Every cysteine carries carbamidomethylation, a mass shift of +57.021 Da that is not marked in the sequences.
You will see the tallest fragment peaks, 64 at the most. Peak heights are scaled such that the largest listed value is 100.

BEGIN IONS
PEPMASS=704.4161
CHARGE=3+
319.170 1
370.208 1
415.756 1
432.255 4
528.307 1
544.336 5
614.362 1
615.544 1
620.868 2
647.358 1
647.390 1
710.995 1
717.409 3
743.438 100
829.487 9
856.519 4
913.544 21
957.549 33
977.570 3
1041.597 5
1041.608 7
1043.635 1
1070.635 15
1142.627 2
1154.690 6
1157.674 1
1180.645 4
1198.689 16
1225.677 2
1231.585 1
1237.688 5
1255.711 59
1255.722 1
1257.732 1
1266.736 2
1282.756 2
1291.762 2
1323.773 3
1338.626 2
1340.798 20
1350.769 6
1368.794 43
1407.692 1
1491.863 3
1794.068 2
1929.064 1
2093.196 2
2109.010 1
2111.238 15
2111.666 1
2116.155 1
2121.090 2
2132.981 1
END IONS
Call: GILHPTPIQIQGIPTILSGR [strong]
Precursor error: +0.1 ppm
Matched intensity: 86%
Bond coverage: 8 of 19
Taxon: Mus musculus
Order taken from the database: G1-I8, P14-I16, S18-R20
Matched peaks: 319.170 y3, 432.255 y4, 743.438 y7, 856.519 y8, 913.544 y9, 1041.608 y10, 1154.690 y11, 1282.756 y12, 829.487 b8, 957.549 b9, 1070.635 b10, 1198.689 b11, 1255.711 b12, 1368.794 b13, 528.307 y5-NH3, 1237.688 b12-H2O, 1350.769 b13-H2O, 1340.798 a13, 2111.238 prec, 370.208 QIQ internal

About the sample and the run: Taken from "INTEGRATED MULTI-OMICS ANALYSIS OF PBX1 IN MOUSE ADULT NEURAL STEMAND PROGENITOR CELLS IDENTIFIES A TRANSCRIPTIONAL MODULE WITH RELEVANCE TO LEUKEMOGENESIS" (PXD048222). The material is from Mus musculus. Digestion enzyme: trypsin. Spectrometer: timsTOF Pro 2. The software merged each recognised isotope cluster into one peak at charge 1.